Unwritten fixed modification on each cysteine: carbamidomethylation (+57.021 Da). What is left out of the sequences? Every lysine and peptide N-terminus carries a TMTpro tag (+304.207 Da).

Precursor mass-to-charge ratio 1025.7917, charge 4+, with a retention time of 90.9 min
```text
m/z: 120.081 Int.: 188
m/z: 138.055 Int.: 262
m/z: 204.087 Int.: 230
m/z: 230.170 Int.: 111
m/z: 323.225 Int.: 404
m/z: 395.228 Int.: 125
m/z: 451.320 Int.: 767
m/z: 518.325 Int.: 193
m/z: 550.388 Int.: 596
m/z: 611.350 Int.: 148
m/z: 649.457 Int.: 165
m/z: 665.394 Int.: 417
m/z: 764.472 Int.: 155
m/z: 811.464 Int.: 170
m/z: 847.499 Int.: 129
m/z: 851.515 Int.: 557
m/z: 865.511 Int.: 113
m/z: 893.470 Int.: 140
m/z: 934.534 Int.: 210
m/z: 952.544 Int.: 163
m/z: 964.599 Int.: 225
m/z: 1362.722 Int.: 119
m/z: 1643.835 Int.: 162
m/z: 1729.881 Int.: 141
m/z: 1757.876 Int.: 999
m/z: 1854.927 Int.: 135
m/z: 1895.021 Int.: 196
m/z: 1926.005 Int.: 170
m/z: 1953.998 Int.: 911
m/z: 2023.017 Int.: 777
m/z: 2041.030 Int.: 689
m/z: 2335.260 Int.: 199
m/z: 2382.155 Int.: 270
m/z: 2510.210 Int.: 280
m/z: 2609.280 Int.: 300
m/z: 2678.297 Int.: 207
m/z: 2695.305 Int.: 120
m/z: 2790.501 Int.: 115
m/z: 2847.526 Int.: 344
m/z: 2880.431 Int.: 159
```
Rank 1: SEPQFIQLDSHGNPVSPEDQVSLAQQISDVVK [near certain, 99%]
Molecular formula: C167[13C]14H289N43[15N]4O60
Calculated monoisotopic mass: 4099.1359 Da
Error: +0.4 ppm
Explained intensity: 68%
Observed mass: 4099.138 Da
Residues the ladder does not order: S1-F5, I6-D9, S10-G12, P17-D19, S22-A24, S28-D29
Annotated peaks:
| m/z | ion |
|---|---|
| 120.081 | imm(F) |
| 451.320 | y1 |
| 550.388 | y2 |
| 649.457 | y3 |
| 851.515 | y5 |
| 893.470 | b5 |
| 964.599 | y6 |
| 1362.722 | b9 |
| 1643.835 | b12 |
| 1729.881 | a13 |
| 1757.876 | b13 |
| 1854.927 | b14 |
| 1926.005 | a15 |
| 1953.998 | b15 |
| 2023.017 | b16-H2O |
| 2041.030 | b16 |
| 2382.155 | b19 |
| 2510.210 | b20 |
| 2609.280 | b21 |
| 2678.297 | b22-H2O |
| 2880.431 | b24 |

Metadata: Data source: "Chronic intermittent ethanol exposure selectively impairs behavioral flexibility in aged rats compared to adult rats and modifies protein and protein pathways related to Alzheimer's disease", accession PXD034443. Organism(s): Rattus norvegicus. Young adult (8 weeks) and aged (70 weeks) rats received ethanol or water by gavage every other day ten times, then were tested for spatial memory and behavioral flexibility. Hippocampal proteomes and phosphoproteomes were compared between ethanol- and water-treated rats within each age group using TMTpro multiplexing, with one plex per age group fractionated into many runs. Sample details: material: hippocampus; time: young adult (8 weeks old at start); tmt mix: ethanol gavage and water gavage rats; fraction: 19. Enzyme: trypsin. These spectra were measured on Q Exactive HF.